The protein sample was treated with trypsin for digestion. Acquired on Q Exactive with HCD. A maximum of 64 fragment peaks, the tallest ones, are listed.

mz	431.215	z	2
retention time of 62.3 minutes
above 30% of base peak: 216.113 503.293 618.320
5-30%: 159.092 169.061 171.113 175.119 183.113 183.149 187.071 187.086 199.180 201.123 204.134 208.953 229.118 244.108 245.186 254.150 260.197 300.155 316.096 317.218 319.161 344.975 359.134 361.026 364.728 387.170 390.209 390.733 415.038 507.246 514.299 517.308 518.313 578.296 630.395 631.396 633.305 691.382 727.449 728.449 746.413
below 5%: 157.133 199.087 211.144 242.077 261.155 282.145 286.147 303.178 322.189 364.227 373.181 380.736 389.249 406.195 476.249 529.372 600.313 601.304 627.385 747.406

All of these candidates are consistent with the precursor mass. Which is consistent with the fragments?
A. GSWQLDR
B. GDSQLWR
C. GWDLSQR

C, peptide GWDLSQR. Matched b and y ions: 1 for A, 1 for B and 7 for C.

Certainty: near certain
Peak labels:
- 175.119: y1
- 303.178: y2
- 390.209: y3
- 503.293: y4
- 618.320: y5
- 244.108: b2
- 359.134: b3
- 373.181: y3-NH3
- 600.313: y5-H2O
- 216.113: a2
- 159.092: imm. W